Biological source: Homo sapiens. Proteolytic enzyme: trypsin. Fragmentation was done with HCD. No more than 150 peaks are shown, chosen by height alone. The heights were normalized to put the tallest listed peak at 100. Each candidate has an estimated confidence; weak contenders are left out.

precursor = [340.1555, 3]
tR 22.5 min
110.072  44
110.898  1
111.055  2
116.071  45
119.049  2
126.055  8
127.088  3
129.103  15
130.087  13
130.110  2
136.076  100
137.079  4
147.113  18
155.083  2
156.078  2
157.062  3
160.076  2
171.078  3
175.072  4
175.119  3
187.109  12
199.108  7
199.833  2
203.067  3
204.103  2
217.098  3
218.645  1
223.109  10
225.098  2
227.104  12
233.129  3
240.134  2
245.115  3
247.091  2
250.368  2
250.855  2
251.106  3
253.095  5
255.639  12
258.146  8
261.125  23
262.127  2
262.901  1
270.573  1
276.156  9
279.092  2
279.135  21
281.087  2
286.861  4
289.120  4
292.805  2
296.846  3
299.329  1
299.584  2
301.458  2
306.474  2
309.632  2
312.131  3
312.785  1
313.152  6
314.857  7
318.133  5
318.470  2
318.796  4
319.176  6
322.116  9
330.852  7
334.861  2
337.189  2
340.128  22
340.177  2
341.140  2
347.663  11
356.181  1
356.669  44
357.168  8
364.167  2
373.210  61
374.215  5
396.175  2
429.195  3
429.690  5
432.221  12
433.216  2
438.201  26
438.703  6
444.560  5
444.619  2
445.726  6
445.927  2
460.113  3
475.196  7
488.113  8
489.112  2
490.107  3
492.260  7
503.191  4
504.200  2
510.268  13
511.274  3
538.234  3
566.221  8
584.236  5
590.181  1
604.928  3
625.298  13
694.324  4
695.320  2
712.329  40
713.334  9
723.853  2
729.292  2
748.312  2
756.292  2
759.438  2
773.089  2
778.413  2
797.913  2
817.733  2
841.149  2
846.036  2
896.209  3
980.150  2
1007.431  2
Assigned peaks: imm(Y) (136.076), y3 (373.210), a1 (116.071), y6²⁺ (356.669), imm(H) (110.072), y6 (712.329), y7²⁺ (438.201), internal SDH (340.128), a2 (279.135), y1 (147.113), y1-H2O (129.103), y4 (510.268), y1-NH3 (130.087), y5 (625.298), y4²⁺ (255.639), y3²⁺ (187.109), internal PE (227.104), y6-H2O²⁺ (347.663), internal YS-CO (223.109), internal SDH-H2O (322.116), y2 (276.156), y6 iso1 (713.334), y2-H2O (258.146), y6²⁺ iso1 (357.168), y4-H2O (492.260), internal PE-CO (199.108), y7²⁺ iso1 (438.703), y5²⁺ (313.152), y3 iso1 (374.215), internal DH (253.095), y7-NH3²⁺ (429.690), b2-H2O (289.120), y6-H2O (694.324), internal SD-CO (175.072), internal YSDH (503.191), imm(Y) iso1 (137.079), y4 iso1 (511.274), internal SD (203.067), y7-H2O²⁺ (429.195), internal YS (251.106), internal DH-CO (225.098), y3-NH3 (356.181)
Shortlist: {"(ac)-TYSDHPEK": 0.99}
PTMs: acetylation on the N-terminus | Formula: C44H63N11O17 | Precursor mass error: +4.2 ppm | Protein match: Ceruloplasmin (CP, P00450) | Position in protein: 937-944 | Taxon: Homo sapiens | Neutral mass: 1017.445 Da